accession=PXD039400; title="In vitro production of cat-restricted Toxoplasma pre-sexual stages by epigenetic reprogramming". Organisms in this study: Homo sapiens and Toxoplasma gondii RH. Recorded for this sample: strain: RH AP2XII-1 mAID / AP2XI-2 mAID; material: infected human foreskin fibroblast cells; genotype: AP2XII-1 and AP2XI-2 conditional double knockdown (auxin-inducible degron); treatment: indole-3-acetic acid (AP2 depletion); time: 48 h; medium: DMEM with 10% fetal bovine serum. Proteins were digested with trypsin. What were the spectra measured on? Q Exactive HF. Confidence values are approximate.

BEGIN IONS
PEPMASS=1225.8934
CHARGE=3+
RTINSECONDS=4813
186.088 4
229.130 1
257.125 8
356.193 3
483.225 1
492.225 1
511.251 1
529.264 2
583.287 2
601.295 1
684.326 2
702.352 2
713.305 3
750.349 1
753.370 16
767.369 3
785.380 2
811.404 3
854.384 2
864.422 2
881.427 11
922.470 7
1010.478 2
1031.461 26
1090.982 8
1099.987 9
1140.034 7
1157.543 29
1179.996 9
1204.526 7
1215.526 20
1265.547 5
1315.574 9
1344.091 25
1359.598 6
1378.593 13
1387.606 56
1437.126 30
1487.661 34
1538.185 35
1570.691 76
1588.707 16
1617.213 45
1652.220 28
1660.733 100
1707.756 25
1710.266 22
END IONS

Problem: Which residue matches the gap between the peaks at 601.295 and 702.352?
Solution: Difference 101.057, in line with threonine (T) (residue mass 101.048).

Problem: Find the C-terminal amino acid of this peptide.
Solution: R, arginine.

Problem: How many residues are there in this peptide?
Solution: Length: 34 residues.

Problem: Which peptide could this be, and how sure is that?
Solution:
#1 NAAVSGTTTVSGTVAC[Carbamidomethyl]HPQEHPNSDFEQPGNFYR (prob. 99%)

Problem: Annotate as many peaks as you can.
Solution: 1660.73: y30^2 | 1570.69: y13 | 1387.61: y24^2 | 1617.21: y29^2 | 1538.19: y27^2 | 1487.66: y26^2 | 1437.13: y25^2 | 1157.54: y9 | 1652.22: y30-17^2 | 1031.46: y17^2 | 1707.76: y14 | 1344.09: y23^2 | 1710.27: y31^2 | 1215.53: y20^2 | 1588.71: y28^2 | 753.37: y6 | 1378.59: y24-18^2 | 881.43: y7 | 1180.00: y19^2 | 1099.99: y18^2 | 1315.57: y22^2 | 257.13: b3 | 1090.98: y18-18^2 | 1359.60: y11 | 186.09: b2 | 356.19: b4 | 684.33: b8-18 | 785.38: b9-18 | 854.38: y14^2 | 1010.48: y8 | 583.29: b7-18 | 702.35: b8 | 492.23: internal HPQE | 601.30: b7 | 229.13: a3 | 483.23: b6-17

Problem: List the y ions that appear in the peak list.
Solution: y6, y7, y8, y9, y11, y13, y14, y17, y18, y19, y20, y22, y23, y24, y25, y26, y27, y28, y29, y30 and y31.

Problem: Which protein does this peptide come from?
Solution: Peroxisomal catalase (Q9XZD5, Toxoplasma gondii), residues 408 to 441.

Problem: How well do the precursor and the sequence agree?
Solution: A theoretical m/z of 1225.8888 puts the error at +3.8 ppm.